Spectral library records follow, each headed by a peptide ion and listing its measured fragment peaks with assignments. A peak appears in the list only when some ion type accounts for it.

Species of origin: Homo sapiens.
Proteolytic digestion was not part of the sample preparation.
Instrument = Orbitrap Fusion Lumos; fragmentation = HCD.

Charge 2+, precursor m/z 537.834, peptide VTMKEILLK
129.102 43 y1-H2O
130.086 20 y1-NH3
147.113 50 y1
173.129 43 a2
183.113 11 b2-H2O
201.123 39 b2
260.143 8 MK internal
260.197 23 y2
314.154 8 b3-H2O
356.218 5 EIL internal
372.254 5 y6^2
373.281 11 y3
437.775 38 y7^2
479.294 6 y8-H2O^2
484.315 8 KEIL internal
486.365 10 y4
488.299 100 y8^2
528.828 40 parent-H2O^2
589.302 10 b5
597.397 12 y5-H2O
615.409 33 y5
702.385 29 b6
743.503 62 y6
787.477 5 a7
797.464 5 b7-H2O
815.470 44 b7
874.544 96 y7
928.556 19 b8
975.592 39 y8
ID confidence: secure

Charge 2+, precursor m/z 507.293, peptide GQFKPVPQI
120.081 4 immonium F
132.102 15 y1
169.061 21 b2-NH3
169.133 4 PV-CO internal
186.087 41 b2
197.128 7 PV internal
198.123 5 PQ-CO internal
226.119 45 PQ internal
242.150 9 y2-H2O
243.134 7 y2-NH3
260.160 7 y2
276.170 14 FK internal
325.223 12 KPV internal
333.155 10 b3
340.187 39 y3-NH3
357.213 56 y3
369.203 4 b7-NH3^2
377.716 12 b7^2
422.240 3 PVPQ internal
461.251 4 b4
472.292 12 FKPV internal
553.335 8 y5
558.304 9 b5
629.378 8 a6
640.345 16 b6-NH3
657.372 100 b6
681.430 8 y6
754.429 6 b7
811.471 6 y7-NH3
828.498 22 y7
865.460 3 b8-NH3
882.484 19 b8
ID confidence: secure

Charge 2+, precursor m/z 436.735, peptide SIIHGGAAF
110.071 13 immonium H
120.081 77 immonium F
166.086 100 y1
173.128 31 a2
201.123 8 b2
223.155 3 IH-CO internal
237.123 17 y2
251.150 8 IH internal
252.109 3 HGG internal
257.124 3 GGAA internal
323.146 17 HGGA internal
423.272 6 a4
451.266 12 b4
508.290 6 b5
537.316 3 a6
565.310 19 b6
608.351 16 a7
618.336 5 b7-H2O
636.347 62 b7
672.347 9 y7
679.387 9 a8
689.375 5 b8-H2O
707.384 33 b8
ID confidence: secure